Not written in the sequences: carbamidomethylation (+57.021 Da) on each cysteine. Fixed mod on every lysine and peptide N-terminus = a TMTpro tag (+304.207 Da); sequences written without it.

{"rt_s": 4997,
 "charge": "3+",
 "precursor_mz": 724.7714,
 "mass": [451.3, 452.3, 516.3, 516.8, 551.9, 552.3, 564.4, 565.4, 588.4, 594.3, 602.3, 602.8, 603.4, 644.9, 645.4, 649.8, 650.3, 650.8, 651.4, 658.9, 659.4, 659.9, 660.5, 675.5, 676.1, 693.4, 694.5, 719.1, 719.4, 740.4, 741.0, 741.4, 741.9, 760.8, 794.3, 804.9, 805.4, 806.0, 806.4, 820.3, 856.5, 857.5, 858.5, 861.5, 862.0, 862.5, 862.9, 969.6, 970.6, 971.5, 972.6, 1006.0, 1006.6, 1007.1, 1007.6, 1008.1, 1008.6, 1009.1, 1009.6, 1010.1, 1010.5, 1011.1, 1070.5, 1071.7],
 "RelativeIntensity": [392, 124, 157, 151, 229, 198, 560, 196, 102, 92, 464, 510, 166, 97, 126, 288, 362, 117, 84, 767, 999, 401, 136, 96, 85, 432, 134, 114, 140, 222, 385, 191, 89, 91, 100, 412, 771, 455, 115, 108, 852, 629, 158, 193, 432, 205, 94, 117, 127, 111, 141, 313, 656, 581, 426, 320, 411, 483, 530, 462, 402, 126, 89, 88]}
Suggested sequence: KMYATIYELK
Probability correct: 99%
PTMs: only the fixed ones
Chemical formula: C83[13C]21H169N15[15N]6O25S
Calculated mass: 2171.2846 Da
Share of listed intensity explained: 31%
Bonds covered: 7 of 9
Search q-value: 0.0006
Precursor neutral mass: 2171.292 Da
Cleavage: one end was not made by the enzyme
Peak labels: [(451.3, "y1+"), (452.3, "y1+ iso1"), (516.3, "b3++"), (551.9, "b4++"), (564.4, "y2+"), (565.4, "y2+ iso1"), (602.8, "b5++"), (658.9, "b6++"), (675.5, "y3-H2O+"), (693.4, "y3+"), (694.5, "y3+ iso1"), (740.4, "b7++"), (805.4, "b8++"), (856.5, "y4+"), (861.5, "b9++"), (969.6, "y5+"), (1070.5, "y6+")]

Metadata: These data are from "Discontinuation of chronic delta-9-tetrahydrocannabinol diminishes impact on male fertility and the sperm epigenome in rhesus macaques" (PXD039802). Species sampled: Macaca mulatta. Conditions of this sample: run type: fraction series; material: seminal fluid; mixed conditions: pre-THC, moderate THC, heavy THC and post-discontinuation samples plus pooled reference. Peptides were generated by digestion with trypsin. Spectra from Orbitrap Fusion. Fragment m/z values are accurate only to about 0.5.